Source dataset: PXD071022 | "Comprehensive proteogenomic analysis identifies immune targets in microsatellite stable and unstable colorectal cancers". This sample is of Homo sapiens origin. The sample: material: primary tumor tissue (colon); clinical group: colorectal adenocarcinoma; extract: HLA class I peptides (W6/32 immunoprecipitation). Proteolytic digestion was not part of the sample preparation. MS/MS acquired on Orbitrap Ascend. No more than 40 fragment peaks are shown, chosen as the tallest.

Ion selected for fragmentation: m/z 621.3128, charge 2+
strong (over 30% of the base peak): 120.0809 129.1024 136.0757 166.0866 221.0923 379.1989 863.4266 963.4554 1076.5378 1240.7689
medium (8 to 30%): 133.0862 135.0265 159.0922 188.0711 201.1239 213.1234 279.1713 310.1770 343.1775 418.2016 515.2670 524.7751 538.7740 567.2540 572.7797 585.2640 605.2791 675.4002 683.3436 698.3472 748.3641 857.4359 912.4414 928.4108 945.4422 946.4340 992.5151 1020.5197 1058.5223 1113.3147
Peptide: KSYPGSQSQLF
P(correct): 99%
Chemical formula: C56H84N14O18; Calculated monoisotopic mass: 1240.6088 Da; Share of listed intensity explained: 58%; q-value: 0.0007; Protein match: Coiled-coil domain-containing protein 66 (CCDC66, A2RUB6); Location: 371-381; Protein's organism: Homo sapiens; Stretches of unproven order: K1-Y3, P4-Q7
Ion assignments: imm. F (120.0809) | imm. Y (136.0757) | y1+ (166.0866) | y2+ (279.1713) | b3+ (379.1989) | b8++ (418.2016) | b5-H2O+ (515.2670) | b10++ (538.7740) | int PGSQSQ (585.2640) | b7+ (748.3641) | y8+ (863.4266) | b9-H2O+ (945.4422) | b9-NH3+ (946.4340) | b9+ (963.4554) | b10-H2O+ (1058.5223) | b10+ (1076.5378)